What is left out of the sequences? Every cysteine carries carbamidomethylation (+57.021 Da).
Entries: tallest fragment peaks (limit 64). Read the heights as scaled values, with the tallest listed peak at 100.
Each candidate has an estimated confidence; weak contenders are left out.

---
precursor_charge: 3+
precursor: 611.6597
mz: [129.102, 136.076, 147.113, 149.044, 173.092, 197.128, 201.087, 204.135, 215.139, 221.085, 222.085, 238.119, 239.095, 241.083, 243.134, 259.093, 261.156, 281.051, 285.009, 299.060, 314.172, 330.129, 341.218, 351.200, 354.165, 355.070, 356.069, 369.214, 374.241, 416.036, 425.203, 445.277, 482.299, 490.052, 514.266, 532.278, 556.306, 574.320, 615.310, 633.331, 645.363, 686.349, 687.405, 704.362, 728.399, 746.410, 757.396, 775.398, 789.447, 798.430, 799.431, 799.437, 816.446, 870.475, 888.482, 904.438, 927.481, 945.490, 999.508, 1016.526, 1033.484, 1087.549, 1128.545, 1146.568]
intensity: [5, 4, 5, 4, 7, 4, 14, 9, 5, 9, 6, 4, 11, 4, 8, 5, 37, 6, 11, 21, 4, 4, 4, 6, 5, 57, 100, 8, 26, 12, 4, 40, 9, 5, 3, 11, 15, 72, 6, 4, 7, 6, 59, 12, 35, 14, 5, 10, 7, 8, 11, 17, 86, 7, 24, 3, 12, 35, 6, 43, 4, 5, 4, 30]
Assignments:
129.102	y1-H2O+
136.076	immonium Y
147.113	y1+
173.092	TA internal
197.128	TI-H2O internal
201.087	AE internal
204.135	y2+
215.139	TI internal
241.083	EE-H2O internal
243.134	EI internal
259.093	EE internal
261.156	y3+
314.172	IEA internal
330.129	AEE internal
341.218	a4+
351.200	b4-H2O+
369.214	b4+
374.241	y4+
445.277	y5+
482.299	b5+
532.278	PGTIY internal
556.306	y6-H2O+
574.320	y6+
645.363	b6+
687.405	y7+
728.399	b7-H2O+
746.410	b7+
798.430	y8-H2O+
799.437	b8-H2O+
816.446	y8+
870.475	b9-H2O+
888.482	b9+
927.481	y9-H2O+
945.490	y9+
999.508	b10-H2O+
1016.526	y10+
1146.568	b11+
Hits:
  LPGTIYTAAEEIEALGGK | 0.99
Modified residues: none
Formula: C82H133N19O28
Matched intensity: 67%
Backbone bonds with an ion: 14 of 17
Neutral mass: 1831.957 Da

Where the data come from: Species listed for the study: Spodoptera frugiperda and Trichoplusia ni. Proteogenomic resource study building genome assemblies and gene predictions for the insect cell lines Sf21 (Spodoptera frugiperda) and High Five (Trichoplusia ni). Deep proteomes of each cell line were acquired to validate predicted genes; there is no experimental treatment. Sample conditions: strain: High Five; material: cells; extract: tryptic peptides, high pH reversed-phase prefractionated; method: MaxQuant Andromeda peak list, HCD FTMS. The protease used was trypsin. These are deconvoluted peaks, so an ion of higher charge, the precursor included, can appear at its 1+ m/z.